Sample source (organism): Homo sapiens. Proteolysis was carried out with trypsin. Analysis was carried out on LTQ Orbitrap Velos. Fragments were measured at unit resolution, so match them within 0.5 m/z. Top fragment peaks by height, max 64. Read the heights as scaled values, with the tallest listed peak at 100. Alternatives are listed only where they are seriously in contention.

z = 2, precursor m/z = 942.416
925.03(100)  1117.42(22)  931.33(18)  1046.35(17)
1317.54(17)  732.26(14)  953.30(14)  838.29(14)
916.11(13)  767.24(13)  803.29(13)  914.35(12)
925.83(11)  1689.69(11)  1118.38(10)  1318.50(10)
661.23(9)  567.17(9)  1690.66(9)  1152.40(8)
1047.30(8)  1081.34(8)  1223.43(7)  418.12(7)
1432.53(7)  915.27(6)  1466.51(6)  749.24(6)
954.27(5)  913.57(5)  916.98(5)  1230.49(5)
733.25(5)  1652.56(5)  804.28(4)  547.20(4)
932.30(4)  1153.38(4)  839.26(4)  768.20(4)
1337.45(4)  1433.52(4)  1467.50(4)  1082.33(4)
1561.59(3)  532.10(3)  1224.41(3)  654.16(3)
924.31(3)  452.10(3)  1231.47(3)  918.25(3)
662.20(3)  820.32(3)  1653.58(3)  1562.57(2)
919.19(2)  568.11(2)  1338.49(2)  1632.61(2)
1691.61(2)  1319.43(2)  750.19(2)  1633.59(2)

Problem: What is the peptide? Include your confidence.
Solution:
1. GHGAEDSLADQAANEWGR: confident

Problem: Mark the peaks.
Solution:
ion	m/z
y3	418.12
y4	547.20
y5	661.23
y6	732.26
y7	803.29
y8	931.33
y9	1046.35
y10	1117.42
y11	1230.49
y12	1317.54
y13	1432.53
y14	1561.59
y15	1632.61
y16	1689.69
b5	452.10
b6	567.17
b7	654.16
b8	767.24
b9	838.29
b10	953.30
b11	1081.34
b12	1152.40
b13	1223.43
b14	1337.45
b15	1466.51
b16	1652.56
b8-H2O	749.24
b9-H2O	820.32
b17-H2O	1691.61
y8-NH3 or y17^2	914.35
b6 M+1	568.11
y5 M+1	662.20
y6 M+1	733.25
b8 M+1	768.20
y7 M+1	804.28
b9 M+1	839.26
y8 M+1	932.30
b10 M+1	954.27
y9 M+1	1047.30
b11 M+1	1082.33
y10 M+1	1118.38
b12 M+1	1153.38
b13 M+1	1224.41
y11 M+1	1231.47
y12 M+1	1318.50
b14 M+1	1338.49
y13 M+1	1433.52
b15 M+1	1467.50
y14 M+1	1562.57
y15 M+1	1633.59
b16 M+1	1653.58
y16 M+1	1690.66

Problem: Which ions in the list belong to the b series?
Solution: b5, b6, b7, b8, b9, b10, b11, b12, b13, b14, b15 and b16.

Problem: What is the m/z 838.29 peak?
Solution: m/z 838.29: b9, the first 9 residues (GHGAEDSLA), charge 1+.

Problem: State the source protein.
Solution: Serum amyloid A-1 protein (SAA1, P0DJI8), residues 88 to 105.

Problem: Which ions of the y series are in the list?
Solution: y3, y4, y5, y6, y7, y8, y9, y10, y11, y12, y13, y14, y15 and y16.